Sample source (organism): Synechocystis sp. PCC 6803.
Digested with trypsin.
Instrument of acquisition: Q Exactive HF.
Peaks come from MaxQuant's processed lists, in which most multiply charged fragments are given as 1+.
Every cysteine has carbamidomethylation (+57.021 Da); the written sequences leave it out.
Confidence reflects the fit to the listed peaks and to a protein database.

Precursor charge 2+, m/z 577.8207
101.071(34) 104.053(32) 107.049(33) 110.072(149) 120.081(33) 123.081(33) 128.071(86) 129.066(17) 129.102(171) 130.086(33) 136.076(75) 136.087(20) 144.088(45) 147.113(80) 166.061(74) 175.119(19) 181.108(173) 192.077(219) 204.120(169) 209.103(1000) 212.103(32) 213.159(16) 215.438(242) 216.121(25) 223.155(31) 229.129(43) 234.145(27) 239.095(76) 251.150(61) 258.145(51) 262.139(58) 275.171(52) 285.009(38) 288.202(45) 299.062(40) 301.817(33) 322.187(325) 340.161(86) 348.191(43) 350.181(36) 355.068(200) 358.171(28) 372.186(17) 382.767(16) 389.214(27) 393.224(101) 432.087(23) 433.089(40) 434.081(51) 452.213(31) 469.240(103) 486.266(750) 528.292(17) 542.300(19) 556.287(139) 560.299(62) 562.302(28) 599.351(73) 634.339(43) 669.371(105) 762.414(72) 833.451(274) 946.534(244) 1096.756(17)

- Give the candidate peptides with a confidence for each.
  AHLAYIPNQK
Confidence in the match: 99%

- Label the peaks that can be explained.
  y1 (147.113), y2 (275.171), y3 (389.214), y4 (486.266), y5 (599.351), y6 (762.414), y7 (833.451), y8 (946.534), y9²⁺ (542.300), b2 (209.103), b3 (322.187), b4 (393.224), b5 (556.287), b6 (669.371), y1-H2O (129.102), y1-NH3 (130.086), y2-NH3 (258.145), y3-NH3 (372.186), y4-NH3 (469.240), a2 (181.108), a5 (528.292), int PN (212.103), int HL-CO (223.155), int HL (251.150), int PNQ (340.161), int LAY (348.191), Imm-Q (101.071), Imm-H (110.072), Imm-Y (136.076)

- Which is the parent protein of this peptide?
  GTP cyclohydrolase 1 (folE, Q55759), residues 131 to 140.

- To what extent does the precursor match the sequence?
  Compared with the calculated m/z (577.8195), the error amounts to +2.1 ppm.